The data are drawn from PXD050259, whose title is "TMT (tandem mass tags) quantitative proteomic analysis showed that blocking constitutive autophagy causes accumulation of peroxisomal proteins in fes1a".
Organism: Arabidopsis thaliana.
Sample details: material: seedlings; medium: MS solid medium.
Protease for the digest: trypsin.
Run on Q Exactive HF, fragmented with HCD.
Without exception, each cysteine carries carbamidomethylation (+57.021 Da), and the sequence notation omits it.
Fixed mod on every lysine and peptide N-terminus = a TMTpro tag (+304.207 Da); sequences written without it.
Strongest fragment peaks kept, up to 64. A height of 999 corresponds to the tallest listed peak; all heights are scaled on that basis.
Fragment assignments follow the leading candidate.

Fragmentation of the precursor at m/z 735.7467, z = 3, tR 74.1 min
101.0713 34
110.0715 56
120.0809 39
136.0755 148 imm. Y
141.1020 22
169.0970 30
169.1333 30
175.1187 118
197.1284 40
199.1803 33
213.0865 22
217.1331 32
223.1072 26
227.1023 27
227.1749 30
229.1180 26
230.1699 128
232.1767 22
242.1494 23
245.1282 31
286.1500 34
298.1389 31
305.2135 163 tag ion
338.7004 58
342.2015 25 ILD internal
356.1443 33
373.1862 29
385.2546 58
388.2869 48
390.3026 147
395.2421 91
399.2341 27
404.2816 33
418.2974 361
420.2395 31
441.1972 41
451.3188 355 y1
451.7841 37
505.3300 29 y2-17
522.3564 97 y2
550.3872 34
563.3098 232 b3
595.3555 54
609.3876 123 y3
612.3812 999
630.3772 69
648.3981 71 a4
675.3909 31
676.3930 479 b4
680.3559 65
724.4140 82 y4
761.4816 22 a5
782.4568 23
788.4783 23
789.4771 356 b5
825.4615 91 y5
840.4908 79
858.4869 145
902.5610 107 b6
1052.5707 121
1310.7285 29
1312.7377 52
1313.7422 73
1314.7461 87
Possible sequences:
1) GSNIIILDSYTDSAK	99%
PTMs: only the fixed ones
Intensity explained: 39%
Neutral mass: 2204.218 Da
Residues whose order the peaks leave open: G1-N3, L7-Y10